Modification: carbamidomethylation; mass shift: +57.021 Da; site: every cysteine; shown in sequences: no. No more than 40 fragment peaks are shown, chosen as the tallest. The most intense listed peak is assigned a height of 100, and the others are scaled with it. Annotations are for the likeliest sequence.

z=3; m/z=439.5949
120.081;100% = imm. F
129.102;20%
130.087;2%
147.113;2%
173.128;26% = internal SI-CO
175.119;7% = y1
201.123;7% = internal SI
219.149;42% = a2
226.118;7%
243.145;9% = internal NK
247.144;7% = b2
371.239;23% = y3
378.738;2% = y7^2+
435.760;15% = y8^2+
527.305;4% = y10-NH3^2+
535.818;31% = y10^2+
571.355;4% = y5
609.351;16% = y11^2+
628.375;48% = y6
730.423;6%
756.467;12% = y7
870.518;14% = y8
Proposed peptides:
1. VFSINKGSIPVR | confident
Mass error: +1.3 ppm
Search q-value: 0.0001
Protein match: Mannose/glucose ABC transporter, glucose-binding periplasmic protein (gtsA, Q88P38)
Residues: 337-348
Measured neutral mass: 1315.763 Da
Order not fixed by the main ion series: S3-I4, S8-I9, P10-V11

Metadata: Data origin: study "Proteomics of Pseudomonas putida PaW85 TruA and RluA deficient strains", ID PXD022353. Sampled organism(s): Pseudomonas putida KT2440. Sample details: strain: PaW85 (KT2440 isogenic); material: whole cells; genotype: truA deletion; medium: M9 glucose + casamino acids; time: mid-log phase. The proteins underwent trypsin digestion. Spectra were acquired on LTQ Orbitrap XL.